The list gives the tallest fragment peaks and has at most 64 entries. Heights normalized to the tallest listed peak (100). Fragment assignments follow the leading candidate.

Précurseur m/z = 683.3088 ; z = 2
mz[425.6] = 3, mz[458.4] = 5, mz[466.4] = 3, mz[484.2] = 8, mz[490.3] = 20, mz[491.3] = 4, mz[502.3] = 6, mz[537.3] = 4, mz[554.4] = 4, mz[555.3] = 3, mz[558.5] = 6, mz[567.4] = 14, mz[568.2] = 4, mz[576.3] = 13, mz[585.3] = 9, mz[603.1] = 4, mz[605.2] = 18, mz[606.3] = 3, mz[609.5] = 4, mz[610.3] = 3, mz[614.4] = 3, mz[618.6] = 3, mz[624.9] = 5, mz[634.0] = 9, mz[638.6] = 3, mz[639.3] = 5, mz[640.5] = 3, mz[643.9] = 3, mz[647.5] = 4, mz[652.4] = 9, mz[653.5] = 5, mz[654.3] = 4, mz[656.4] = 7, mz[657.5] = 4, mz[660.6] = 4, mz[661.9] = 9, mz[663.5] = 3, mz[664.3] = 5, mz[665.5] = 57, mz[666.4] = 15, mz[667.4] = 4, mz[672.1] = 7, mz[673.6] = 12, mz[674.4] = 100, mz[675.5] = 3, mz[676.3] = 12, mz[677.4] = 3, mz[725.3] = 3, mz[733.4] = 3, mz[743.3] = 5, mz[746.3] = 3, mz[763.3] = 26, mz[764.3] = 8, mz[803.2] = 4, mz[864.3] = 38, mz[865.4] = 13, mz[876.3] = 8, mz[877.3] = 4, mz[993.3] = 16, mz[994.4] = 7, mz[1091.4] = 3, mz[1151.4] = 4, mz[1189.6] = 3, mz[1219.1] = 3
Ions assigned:
490.3 y(4)
605.2 y(5)
676.3 y(6)
763.3 y(7)
864.3 y(8)
993.3 y(9)
576.3 y(11)++
634.0 y(12)++
502.3 b(5)
876.3 b(9)
1091.4 b(11)
746.3 y(7)-NH3
567.4 y(11)-H2O++
484.2 b(5)-H2O
585.3 b(6)-H2O
743.3 b(8)-H2O
674.4 precursor-H2O++
491.3 y(4) iso1
606.3 y(5) iso1
677.4 y(6) iso1
764.3 y(7) iso1
865.4 y(8) iso1
877.3 b(9) iso1
994.4 y(9) iso1
Best hit: VDGTETSADSQQK
Estimated confidence: almost certain, 99%
Next best: nothing close
Modified residues: none
Chemical formula: C53H88N16O26
Calculated mass: 1364.6056 Da
Error: -1.8 ppm
Intensity explained: 59%
Cleavages seen: 9 of 12
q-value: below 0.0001
Species: Bemisia tabaci
Measured neutral mass: 1364.603 Da
Stretches of unproven order: G3-T4, S10-Q11, Q12-K13

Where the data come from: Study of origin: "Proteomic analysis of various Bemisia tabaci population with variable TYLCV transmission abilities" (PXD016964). In terms of species, the sample is from Bemisia tabaci. Digestion was done with trypsin. The measurements were made on LTQ Orbitrap Velos. The fragment scans are low resolution (about ±0.5 m/z).